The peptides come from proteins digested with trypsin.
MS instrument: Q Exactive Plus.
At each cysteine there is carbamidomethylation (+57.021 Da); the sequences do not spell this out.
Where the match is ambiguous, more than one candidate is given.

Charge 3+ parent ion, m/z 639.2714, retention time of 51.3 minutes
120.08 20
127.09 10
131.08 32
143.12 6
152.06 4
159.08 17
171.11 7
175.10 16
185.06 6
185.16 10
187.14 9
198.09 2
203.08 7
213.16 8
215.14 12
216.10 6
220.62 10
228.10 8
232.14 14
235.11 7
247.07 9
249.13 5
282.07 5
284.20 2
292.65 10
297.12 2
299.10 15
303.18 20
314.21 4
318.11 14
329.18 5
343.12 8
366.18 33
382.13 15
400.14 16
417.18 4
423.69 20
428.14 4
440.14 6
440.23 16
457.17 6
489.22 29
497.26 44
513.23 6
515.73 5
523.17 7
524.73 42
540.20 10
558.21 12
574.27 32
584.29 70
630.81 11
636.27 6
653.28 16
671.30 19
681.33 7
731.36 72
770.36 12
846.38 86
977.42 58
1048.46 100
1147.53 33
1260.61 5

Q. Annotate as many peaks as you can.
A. y10 (1048.46), y8 (846.38), y7 (731.36), y6 (584.29), y9 (977.42), y5 (497.26), y10++ (524.73), y11 (1147.53), y7++ (366.18), y11++ (574.27), a2 (131.08), y9++ (489.22), y3 (303.18), y8++ (423.69), immonium F (120.08), b7-H3PO4 (671.30), b2 (159.08), y4 (440.23), int(AMD) (318.11), y2 (232.14), b8-H3PO4 (770.36), int(TL) (215.14), b6-H3PO4 (558.21), y12++ (630.81), y4++ (220.62), int(LV-CO) (185.16), y6++ (292.65), int(MD) (247.07), int(TL-CO) (187.14), b3-H3PO4 (228.10), b4-H3PO4 (343.12), int(LV) (213.16), int(AM) (203.08), int(VA) (171.11), int(FS) (235.11), y13++ (681.33), int(NT) (216.10), b5-H3PO4 (457.17), int(VA-CO) (143.12), y12 (1260.61), y5++ (249.13), int(NTL) (329.18), y10-H2O++ (515.73), int(TLV) (314.21), int(VAMD) (417.18), int(LVA) (284.20), int(NT-H2O) (198.09)

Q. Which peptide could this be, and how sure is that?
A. SAS[Phospho]DNTLVAMDFSGHAGR
Assignment confidence: 0.95

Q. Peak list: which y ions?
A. y2, y3, y4, y5, y6, y7, y8, y9, y10, y11, y12 and y13.

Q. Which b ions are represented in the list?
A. b2.